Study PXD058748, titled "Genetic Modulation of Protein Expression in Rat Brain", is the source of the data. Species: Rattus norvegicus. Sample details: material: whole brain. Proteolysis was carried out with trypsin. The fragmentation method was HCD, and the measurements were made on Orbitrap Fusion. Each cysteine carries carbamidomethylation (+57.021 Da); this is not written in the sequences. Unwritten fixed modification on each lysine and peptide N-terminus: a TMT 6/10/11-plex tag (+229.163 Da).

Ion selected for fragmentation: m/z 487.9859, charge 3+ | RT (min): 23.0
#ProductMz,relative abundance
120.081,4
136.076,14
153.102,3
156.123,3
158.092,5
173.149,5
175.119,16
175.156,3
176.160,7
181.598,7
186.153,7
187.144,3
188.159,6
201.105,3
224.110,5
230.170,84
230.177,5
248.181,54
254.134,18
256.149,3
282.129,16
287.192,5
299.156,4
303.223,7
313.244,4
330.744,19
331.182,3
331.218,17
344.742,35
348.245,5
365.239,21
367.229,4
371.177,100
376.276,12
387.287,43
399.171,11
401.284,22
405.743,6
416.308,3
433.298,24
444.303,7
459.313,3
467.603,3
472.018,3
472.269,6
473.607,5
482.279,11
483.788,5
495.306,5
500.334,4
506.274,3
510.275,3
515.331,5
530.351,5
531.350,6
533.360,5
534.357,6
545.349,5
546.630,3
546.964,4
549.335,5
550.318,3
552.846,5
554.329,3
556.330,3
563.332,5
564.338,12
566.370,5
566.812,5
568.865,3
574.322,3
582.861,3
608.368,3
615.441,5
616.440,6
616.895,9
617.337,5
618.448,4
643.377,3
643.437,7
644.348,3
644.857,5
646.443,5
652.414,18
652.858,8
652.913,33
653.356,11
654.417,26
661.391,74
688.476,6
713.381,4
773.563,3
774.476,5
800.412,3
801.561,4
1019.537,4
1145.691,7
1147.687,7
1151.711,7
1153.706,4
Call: TKIPMGK
Confidence: confident
Modifications: only the fixed ones
Error: +0.1 ppm
Explained intensity: 30%
Bonds covered: 6 of 6
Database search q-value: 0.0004
Measured neutral mass: 1460.936 Da
Explained peaks:
tag ion: 230.17
y4+: 661.39
b2++: 344.74
y2+: 433.30
b3++: 401.28
b1+: 331.22
y3+: 564.34
y1+: 376.28
a1+: 303.22
b2+: 688.48
y5+: 774.48
b5++: 515.33
y6++: 566.37
b3+: 801.56
a3+: 773.56
y4-H2O+: 643.38